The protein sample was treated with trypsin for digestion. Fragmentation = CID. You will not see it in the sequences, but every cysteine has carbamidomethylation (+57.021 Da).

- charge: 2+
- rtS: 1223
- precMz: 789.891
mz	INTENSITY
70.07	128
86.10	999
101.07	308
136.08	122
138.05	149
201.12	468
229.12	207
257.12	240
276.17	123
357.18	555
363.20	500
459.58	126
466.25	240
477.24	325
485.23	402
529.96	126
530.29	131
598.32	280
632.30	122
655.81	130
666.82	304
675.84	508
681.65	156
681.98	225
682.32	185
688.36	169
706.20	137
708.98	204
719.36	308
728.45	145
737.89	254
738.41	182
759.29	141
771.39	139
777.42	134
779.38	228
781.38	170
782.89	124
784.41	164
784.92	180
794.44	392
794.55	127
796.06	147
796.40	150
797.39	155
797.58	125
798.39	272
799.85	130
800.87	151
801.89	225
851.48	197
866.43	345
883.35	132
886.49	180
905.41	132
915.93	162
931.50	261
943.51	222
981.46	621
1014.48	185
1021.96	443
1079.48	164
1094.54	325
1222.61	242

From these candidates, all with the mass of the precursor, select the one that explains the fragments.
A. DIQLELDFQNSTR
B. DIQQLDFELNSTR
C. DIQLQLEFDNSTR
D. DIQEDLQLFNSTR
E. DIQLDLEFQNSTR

Choose B, DIQQLDFELNSTR.

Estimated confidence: 99%
Marked peaks: 86.10 = imm L/I, 101.07 = imm Q, 201.12 = a2, 229.12 = b2, 257.12 = int. QQ, 276.17 = y2, 357.18 = b3, 363.20 = y3, 477.24 = y4, 485.23 = b4, 598.32 = b5, 666.82 = y11-H2O^2+, 675.84 = y11^2+, 719.36 = y6, 781.38 = prec-NH3^2+, 866.43 = y7, 981.46 = y8, 1094.54 = y9, 1222.61 = y10